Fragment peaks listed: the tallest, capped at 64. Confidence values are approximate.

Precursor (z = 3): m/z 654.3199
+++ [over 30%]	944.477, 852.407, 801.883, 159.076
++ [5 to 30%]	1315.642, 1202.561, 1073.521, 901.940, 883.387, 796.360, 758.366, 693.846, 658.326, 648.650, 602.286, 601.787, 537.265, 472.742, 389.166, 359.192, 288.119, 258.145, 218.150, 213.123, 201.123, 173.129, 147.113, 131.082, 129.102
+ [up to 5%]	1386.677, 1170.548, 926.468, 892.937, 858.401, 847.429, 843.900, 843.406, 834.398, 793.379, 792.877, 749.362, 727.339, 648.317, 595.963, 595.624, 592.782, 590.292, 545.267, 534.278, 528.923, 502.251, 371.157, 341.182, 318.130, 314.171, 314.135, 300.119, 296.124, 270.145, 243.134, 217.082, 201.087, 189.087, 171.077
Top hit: SAVTSEALEEPSQREEAK
Certainty: 99%
Monoisotopic mass: 1959.9385 Da
Error: -0.3 ppm
From protein: Large ribosomal subunit protein eL27 (RPL27A, A0A1D8PFG4)
Precursor neutral mass: 1959.938 Da
Stretches of unproven order: S1-A2, S12-E16
Fragment assignments: y1 = 147.113; y2 = 218.150; y7 = 847.429; y8 = 944.477; y8++ = 472.742; y9 = 1073.521; y9++ = 537.265; y10 = 1202.561; y10++ = 601.787; y11 = 1315.642; y11++ = 658.326; y12 = 1386.677; y12++ = 693.846; y13++ = 758.366; y14++ = 801.883; y15++ = 852.407; y16++ = 901.940; b2 = 159.076; b3 = 258.145; b4 = 359.192; y1-H2O = 129.102; y2-NH3 = 201.123; y8-H2O = 926.468; y10-H2O++ = 592.782; y13-H2O++ = 749.362; y14-H2O++ = 792.877; y15-H2O++ = 843.406; y15-NH3++ = 843.900; y16-H2O++ = 892.937; b4-H2O = 341.182; a2 = 131.082; precursor-H2O+++ = 648.317; precursor-NH3+++ = 648.650; int TS-H2O = 171.077; int TS = 189.087; int EA = 201.087; int SE = 217.082; int LE = 243.134; int SEA = 288.119; int EPS-H2O = 296.124; int TSE-H2O = 300.119; int EPS = 314.135; int EAL = 314.171; int TSE = 318.130; int TSEA = 389.166; int PSQREE = 727.339; y10++ iso1 = 602.286; y14-H2O++ iso1 = 793.379

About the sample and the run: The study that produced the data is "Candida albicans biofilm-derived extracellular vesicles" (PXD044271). Biological source: Candida albicans. Biofilm EVs (20 µg protein) lysed in SDS with sonication, TCA precipitated, SP3 bead cleanup, DTT/IAA, Trypsin/Lys-C digestion; nanoLC (PepMap C18) coupled to Q Exactive, data-dependent MS/MS, Mascot search against Swiss-Prot Fungi. For digestion, trypsin was used. MS used: Q Exactive HF.